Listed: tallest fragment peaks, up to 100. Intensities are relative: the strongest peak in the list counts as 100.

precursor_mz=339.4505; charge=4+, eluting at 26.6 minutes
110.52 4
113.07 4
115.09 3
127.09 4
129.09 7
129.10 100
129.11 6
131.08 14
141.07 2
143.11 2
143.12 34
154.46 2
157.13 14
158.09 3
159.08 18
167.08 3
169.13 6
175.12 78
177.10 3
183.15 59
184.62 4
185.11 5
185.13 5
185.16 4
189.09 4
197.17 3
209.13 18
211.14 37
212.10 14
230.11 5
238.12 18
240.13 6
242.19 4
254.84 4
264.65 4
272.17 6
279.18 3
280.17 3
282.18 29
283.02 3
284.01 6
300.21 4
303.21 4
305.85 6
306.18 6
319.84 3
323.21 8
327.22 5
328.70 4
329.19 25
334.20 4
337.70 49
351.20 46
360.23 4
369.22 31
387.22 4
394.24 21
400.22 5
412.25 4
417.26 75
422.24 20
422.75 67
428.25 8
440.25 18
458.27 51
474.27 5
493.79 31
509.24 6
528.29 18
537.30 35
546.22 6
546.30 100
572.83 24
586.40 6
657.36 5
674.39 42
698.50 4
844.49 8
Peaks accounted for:
175.12,y1 +R
303.21,y2 +K
360.23,y3 +G
417.26,y4 +G
209.13,y4^2
546.30,y5 +E
674.39,y6 +K
337.70,y6^2
394.24,y7^2 +L
844.49,y8 +G
422.75,y8^2
458.27,y9^2 +A
305.85,y9^3
493.79,y10^2 +A
537.30,y11^2 +S
572.83,y12^2 +A
211.14,b2 +PL
282.18,b3 +A
369.22,b4 +S
440.25,b5 +A
158.09,y1-17
528.29,y5-18
264.65,y5-18^2
657.36,y6-17
328.70,y6-18^2
329.19,y6-17^2
351.20,b4-18
422.24,b5-18
183.15,a2
412.25,a5
131.08,int(AS-28)
141.07,int(AS-18)
157.13,int(LA-28)
159.08,int(AS)
185.13,int(LA)
212.10,int(ASA-18)
230.11,int(ASA)
242.19,int(LK)
428.25,int(GLKE)
306.18,y9^3 isotope
Suggested sequence: PLASAAGLKEGGKR - 99%
Formula: C58H103N19O18
Monoisotopic mass: 1353.7728 Da
Precursor error: +0.0 ppm
Share of listed intensity explained: 77%
Protein: DnaJ homolog subfamily B member 6 (DNAJB6, O75190)
Protein positions: 294-307
Protein's organism: Homo sapiens
Measured neutral mass: 1353.773 Da
Order not shown by the fragments: P1-L2

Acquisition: Source species: Homo sapiens. Fragmentation method: HCD.